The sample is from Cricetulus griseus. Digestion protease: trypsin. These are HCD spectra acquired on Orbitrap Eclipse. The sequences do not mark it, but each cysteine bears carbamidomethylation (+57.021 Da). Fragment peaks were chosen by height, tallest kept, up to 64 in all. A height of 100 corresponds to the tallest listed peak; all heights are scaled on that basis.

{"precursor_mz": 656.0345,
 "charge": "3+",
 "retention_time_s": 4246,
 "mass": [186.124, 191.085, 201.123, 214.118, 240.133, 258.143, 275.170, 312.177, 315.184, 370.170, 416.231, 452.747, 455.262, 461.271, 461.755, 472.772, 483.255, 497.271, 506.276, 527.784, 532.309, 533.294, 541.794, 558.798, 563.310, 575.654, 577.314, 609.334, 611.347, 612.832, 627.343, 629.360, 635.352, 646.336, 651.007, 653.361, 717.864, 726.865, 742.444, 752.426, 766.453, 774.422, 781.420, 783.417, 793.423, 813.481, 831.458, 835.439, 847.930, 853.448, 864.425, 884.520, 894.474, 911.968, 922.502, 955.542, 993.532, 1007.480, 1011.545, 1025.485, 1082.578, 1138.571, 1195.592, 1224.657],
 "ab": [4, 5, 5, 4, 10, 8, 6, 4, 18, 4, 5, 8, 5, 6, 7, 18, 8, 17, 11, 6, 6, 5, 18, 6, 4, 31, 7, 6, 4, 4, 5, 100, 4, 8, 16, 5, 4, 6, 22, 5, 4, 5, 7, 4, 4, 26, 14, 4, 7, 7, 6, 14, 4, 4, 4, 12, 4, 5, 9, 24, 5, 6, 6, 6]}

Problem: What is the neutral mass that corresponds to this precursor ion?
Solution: Applying (m/z − 1.00728) × 3 yields 1965.082 Da.

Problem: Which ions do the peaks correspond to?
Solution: 461.271 y5, 532.309 y6 +A, 629.360 y7 +P, 315.184 y7++, 742.444 y8 +L, 813.481 y9 +A, 884.520 y10 +A, 258.143 b2 +EK, 483.255 b4 +PQ, 653.361 b6 +AV, 752.426 b7 +V, 1011.545 b10 +TSA, 506.276 b10++, 1082.578 b11 +A, 541.794 b11++, 577.314 b12++ +A, 1224.657 b13 +A, 612.832 b13++, 611.347 y7-H2O, 240.133 b2-H2O, 635.352 b6-H2O, 922.502 b9-H2O, 461.755 b9-H2O++, 993.532 b10-H2O, 497.271 b10-H2O++, 455.262 a4, 201.123 int. VT, 214.118 int. AAA, 370.170 int. PAGSG

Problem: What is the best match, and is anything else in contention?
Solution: EKPQAVVTSAAAALPAGSGIK (confidence 99%)
Further peaks fit a co-eluting peptide: EDLRLPEGDLGKEIEQK, charge 3, m/z 657.01; its peaks: 275.170 y2, 627.343 b5, 646.336 y5, 831.458 y7, 1025.485 b9, 1138.571 b10, 1195.592 b11